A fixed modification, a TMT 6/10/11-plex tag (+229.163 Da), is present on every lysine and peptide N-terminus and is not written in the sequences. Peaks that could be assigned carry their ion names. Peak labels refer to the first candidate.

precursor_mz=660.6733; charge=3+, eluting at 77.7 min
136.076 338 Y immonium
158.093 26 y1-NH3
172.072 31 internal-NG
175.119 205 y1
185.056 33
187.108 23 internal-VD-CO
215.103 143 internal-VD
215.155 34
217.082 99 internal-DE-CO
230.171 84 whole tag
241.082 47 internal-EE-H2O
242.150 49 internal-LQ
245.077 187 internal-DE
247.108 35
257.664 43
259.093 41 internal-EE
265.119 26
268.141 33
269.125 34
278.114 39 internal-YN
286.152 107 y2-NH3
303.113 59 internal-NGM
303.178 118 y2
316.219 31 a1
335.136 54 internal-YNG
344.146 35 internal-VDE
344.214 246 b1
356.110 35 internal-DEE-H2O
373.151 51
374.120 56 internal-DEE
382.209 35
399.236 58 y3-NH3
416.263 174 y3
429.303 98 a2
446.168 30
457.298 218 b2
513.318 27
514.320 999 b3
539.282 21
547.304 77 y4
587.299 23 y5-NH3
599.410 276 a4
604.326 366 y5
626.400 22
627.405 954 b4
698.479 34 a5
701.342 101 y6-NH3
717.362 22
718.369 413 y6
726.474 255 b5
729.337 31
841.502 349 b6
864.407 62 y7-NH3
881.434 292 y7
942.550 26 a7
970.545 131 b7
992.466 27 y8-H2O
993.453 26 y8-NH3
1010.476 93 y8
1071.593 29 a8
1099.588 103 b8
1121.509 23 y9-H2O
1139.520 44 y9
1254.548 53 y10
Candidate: NIGIVDEEYNGMLQR - 99%
Modified residues: only the fixed ones | Formula: C82[13C]4H139N22[15N]O28S | Calculated mass: 1978.9985 Da | Error: -0.2 ppm | Matched intensity: 94% | Backbone bonds with an ion: 14 of 14 | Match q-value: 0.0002 | Precursor neutral mass: 1978.998 Da | Order not shown by the fragments: none

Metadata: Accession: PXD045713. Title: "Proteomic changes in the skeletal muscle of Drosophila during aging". The material is from Drosophila melanogaster. Sample details: run type: fraction series; strain: w1118; material: thorax (skeletal muscle), male; mixed conditions: age 1 week and 8 weeks; fraction: 13. Digestion: trypsin. Mass spectrometer: Orbitrap Fusion. Fragmentation method: HCD.